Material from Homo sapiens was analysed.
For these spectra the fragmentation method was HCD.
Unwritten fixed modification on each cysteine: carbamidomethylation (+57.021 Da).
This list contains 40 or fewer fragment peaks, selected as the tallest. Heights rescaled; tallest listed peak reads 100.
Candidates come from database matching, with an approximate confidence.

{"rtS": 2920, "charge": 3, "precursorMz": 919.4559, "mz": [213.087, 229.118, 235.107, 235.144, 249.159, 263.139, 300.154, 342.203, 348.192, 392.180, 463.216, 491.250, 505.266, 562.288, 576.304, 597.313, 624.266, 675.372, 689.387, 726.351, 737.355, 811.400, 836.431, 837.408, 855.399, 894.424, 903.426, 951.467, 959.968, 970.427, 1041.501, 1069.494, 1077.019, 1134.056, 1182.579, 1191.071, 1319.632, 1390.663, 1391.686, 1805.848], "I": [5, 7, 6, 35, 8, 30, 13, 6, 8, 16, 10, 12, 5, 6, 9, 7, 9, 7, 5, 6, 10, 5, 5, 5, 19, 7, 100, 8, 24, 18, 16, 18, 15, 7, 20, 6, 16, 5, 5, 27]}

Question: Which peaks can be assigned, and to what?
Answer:
ion	m/z
y4	597.31
y5	726.35
y6	855.40
y7	970.43
y8	1069.49
y9	1182.58
y10	1319.63
y11	1390.66
y16	1805.85
y16^2	903.43
y17^2	959.97
y18^2	1041.50
y19^2	1077.02
y21^2	1191.07
b2	263.14
b4	491.25
b6	675.37
y16-H2O^2	894.42
a2	235.14
int LD	229.12
int AY	235.11
int DLA	300.15
int LDL	342.20
int LAY	348.19
int YLD	392.18
int DLAY	463.22
int YLDL	505.27

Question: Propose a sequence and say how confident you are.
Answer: VYLDLAYLPSGSSAHLVDEEFFQR - 99%

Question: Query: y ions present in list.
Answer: y4, y5, y6, y7, y8, y9, y10, y11, y16, y17, y18, y19 and y21.

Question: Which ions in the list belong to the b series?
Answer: b2, b4 and b6.